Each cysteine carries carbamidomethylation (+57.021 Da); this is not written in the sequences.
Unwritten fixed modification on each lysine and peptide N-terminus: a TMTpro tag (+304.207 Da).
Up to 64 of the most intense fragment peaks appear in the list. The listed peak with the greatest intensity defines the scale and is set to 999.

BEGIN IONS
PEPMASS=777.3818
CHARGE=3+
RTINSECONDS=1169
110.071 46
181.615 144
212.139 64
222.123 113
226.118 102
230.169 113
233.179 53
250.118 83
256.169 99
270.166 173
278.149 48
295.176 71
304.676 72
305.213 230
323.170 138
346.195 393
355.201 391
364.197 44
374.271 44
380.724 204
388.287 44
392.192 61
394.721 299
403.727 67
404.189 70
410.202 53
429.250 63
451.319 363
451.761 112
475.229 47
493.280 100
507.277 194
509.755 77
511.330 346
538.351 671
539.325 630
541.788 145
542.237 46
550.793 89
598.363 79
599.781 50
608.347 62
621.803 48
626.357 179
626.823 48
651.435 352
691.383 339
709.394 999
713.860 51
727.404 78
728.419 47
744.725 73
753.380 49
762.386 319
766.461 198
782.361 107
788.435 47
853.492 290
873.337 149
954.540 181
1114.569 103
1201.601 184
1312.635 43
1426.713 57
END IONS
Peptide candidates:
1) PHST(ph)PPQSCTSDLSK, leaning, 80%
2) PHS(ph)TPPQSCTSDLSK, doubtful, 20%
The doubt is over which residue is modified.
Interpreted peaks, taking the likeliest candidate:
immonium H: 110.07
int PQ: 226.12
b2++: 270.17
b3-H2O++: 304.68
tag ion: 305.21
int PPQ: 323.17
b4-H3PO4++: 355.20
a1: 374.27
b5-H3PO4++: 403.73
b4++: 404.19
int PPQS: 410.20
y1: 451.32
a2: 511.33
y2: 538.35
b2: 539.33
a3: 598.36
b8-H2O++: 599.78
b3-H2O: 608.35
b3: 626.36
y3: 651.44
b4-H3PO4: 709.39
y10++: 713.86
prec-H3PO4+++: 744.73
y11-H2O++: 753.38
y11++: 762.39
y4: 766.46
y5: 853.49
y6: 954.54
y7: 1114.57
y8: 1201.60
y9-NH3: 1312.64
y10: 1426.71

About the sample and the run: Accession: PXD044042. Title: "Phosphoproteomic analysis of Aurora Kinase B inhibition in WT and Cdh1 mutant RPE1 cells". Taxonomy: Homo sapiens. Proteolytic enzyme: trypsin. Instrument: Orbitrap Eclipse, HCD.